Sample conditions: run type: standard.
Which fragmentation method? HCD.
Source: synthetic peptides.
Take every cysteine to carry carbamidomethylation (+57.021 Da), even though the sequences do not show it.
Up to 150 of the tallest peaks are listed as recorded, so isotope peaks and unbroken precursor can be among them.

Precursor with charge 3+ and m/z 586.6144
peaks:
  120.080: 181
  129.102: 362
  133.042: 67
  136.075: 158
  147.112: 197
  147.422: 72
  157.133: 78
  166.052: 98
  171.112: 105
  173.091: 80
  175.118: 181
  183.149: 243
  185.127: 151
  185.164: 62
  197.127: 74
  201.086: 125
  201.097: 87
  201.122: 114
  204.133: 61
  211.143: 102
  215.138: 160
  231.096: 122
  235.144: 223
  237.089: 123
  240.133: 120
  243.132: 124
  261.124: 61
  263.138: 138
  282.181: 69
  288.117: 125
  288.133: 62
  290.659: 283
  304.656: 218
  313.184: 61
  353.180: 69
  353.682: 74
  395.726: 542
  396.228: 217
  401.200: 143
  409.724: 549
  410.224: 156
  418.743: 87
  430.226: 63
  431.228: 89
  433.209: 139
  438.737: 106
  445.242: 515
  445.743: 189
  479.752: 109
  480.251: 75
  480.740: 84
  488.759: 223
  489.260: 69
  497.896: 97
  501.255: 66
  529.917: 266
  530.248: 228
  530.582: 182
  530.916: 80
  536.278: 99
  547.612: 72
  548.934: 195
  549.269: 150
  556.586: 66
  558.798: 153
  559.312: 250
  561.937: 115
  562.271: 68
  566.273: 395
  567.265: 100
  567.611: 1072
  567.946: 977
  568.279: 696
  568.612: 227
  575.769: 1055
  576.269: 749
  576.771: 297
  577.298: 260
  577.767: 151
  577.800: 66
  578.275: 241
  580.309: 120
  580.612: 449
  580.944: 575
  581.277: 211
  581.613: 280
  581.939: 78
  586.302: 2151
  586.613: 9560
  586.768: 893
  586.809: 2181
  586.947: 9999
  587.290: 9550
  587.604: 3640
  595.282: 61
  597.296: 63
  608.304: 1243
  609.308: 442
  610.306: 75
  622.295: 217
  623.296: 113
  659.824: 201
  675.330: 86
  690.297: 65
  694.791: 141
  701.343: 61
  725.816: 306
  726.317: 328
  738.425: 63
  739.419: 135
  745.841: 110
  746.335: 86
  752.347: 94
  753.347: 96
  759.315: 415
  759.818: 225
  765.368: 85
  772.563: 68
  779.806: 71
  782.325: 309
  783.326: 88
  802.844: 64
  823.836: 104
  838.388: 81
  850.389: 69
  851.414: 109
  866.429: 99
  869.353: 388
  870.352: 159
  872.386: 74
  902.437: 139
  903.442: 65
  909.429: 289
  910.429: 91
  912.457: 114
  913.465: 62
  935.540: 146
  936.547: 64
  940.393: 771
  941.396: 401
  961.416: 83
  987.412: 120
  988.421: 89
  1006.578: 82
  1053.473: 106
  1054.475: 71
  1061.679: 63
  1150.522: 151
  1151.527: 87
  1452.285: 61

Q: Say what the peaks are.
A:
| m/z | ion |
|---|---|
| 133.042 | C(cam) immonium |
| 175.118 | y1 |
| 282.181 | internal PLA |
| 304.656 | b4^2 |
| 353.180 | b5^2 |
| 409.724 | b6^2 |
| 410.224 | b6^2+i |
| 445.242 | b7^2 |
| 445.743 | b7^2+i |
| 479.752 | b8-18^2 |
| 480.251 | b8-18^2+i |
| 488.759 | b8^2 |
| 489.260 | b8^2+i |
| 575.769 | y10^2 |
| 576.269 | y10^2+i |
| 576.771 | y10^2+2i |
| 580.309 | a4 |
| 580.612 | p-18^3 |
| 580.944 | p-17^3 |
| 581.277 | p-17^3+i |
| 581.613 | p-17^3+2i |
| 586.613 | p^3 |
| 586.947 | p^3+i |
| 608.304 | b4 |
| 609.308 | b4+i |
| 610.306 | b4+2i |
| 622.295 | y5 |
| 623.296 | y5+i |
| 782.325 | y6 |
| 783.326 | y6+i |
| 869.353 | y7 |
| 870.352 | y7+i |
| 940.393 | y8 |
| 941.396 | y8+i |
| 1053.473 | y9 |
| 1054.475 | y9+i |
| 1150.522 | y10 |
| 1151.527 | y10+i |

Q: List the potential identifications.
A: RQWHPLASCSSWSR
Certainty: 99%